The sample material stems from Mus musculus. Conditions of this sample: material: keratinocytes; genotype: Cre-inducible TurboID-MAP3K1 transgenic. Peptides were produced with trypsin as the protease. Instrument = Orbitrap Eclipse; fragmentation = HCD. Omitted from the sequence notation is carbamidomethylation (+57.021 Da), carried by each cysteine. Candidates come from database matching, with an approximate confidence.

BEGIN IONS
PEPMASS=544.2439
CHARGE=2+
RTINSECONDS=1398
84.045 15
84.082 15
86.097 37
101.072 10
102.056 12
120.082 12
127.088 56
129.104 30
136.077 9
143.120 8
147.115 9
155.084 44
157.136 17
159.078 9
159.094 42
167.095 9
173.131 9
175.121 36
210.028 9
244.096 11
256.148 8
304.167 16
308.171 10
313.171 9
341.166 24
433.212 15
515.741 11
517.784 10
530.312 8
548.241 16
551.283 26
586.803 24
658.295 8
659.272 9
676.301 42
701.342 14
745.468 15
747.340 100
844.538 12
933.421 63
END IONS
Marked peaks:
175.121 y1+ +R
304.167 y2+ +E
433.212 y3+ +E
548.241 y4+ +D
676.301 y5+ +Q
747.340 y6+ +A
933.421 y7+ +W
515.741 y8++ +P
155.084 b2+ +GP
341.166 b3+ +W
658.295 y5-H2O+
659.272 y5-NH3+
127.088 a2+
313.171 a3+
244.096 internal QD
84.045 immonium E-H2O
101.072 immonium Q
102.056 immonium E
159.094 immonium W
Matches: {"GPWAQDEER": "99%"}
Monoisotopic mass: 1086.4730 Da
Precursor mass error: +0.2 ppm
Cleavages seen: 8 of 8
Source protein: Ladinin-1 (Lad1, P57016)
Taxon: Mus musculus
Neutral mass: 1086.473 Da
Order taken from the database: none